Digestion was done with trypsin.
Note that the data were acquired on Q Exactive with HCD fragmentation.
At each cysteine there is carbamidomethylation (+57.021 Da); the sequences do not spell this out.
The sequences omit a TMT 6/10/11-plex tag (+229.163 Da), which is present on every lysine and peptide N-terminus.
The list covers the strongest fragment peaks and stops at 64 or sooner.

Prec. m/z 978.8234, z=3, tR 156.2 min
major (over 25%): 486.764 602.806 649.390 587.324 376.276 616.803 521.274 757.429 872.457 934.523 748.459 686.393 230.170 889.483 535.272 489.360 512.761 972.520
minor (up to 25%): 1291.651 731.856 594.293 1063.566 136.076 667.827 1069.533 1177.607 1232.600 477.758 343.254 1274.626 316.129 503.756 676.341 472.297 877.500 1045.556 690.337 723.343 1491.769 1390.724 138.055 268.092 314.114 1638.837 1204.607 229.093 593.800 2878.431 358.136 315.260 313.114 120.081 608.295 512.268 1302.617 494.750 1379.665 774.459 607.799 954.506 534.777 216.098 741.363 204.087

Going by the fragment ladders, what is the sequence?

At charge 3+, a precursor m/z of 978.8234 gives a neutral mass of 2933.448 Da.

y-ion series, C-terminus onward, starting at 19.018 (water plus a proton):
y1 376.276: +357.258 = K(+229.16)
y2 489.360: +113.084 = L/I
y3 649.390: +160.030 = C(+57.02)
y4 748.459: +99.069 = V
y5 877.500: +129.041 = E
y6 934.523: +57.023 = G
y7 1063.566: +129.043 = E
y8 1177.607: +114.041 = N
y9 1291.651: +114.044 = N
y10 1390.724: +99.073 = V
y11 1491.769: +101.045 = T
y12 1638.837: +147.068 = F
Step from the final y ion to the whole peptide (MH+): 1295.62 = an unresolved gap

b ladder from the N-terminus, baseline proton = 1.007:
b1 343.254: +342.247 = L/I with the terminal +229.16
b2 472.297: +129.043 = E
b3 587.324: +115.027 = D
b4 686.393: +99.069 = V
b5 757.429: +71.036 = A
b6 872.457: +115.028 = D

From b 872.457, y 1638.837 and the neutral mass: 424.17 = an unresolved gap

These steps get as far as LEDVAD[424.17]FTVNNEGEVCLK, leaving the gaps open. Leu and Ile weigh the same, so both are written L.

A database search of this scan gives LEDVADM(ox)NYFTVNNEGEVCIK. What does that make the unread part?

M(ox)NY weighs 424.142, for the gap of 424.17.
Whole peptide: calculated 2933.419 Da, measured 2933.448.

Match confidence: 90%
Peak assignments:
y1: 376.276
y2: 489.360
y3: 649.390
y4: 748.459
y5: 877.500
y6: 934.523
y7: 1063.566
y8: 1177.607
y9: 1291.651
y10: 1390.724
y11: 1491.769
y12: 1638.837
b1: 343.254
b2: 472.297
b3: 587.324
b4: 686.393
b5: 757.429
b6: 872.457
y7-H2O: 1045.556
y9-NH3: 1274.626
b8-CH4SO: 1069.533
b9-CH4SO: 1232.600
b10-CH4SO: 1379.665
a1: 315.260
internal NN: 229.093
internal NNE: 358.136
F immonium: 120.081
Y immonium: 136.076
intact tag: 230.170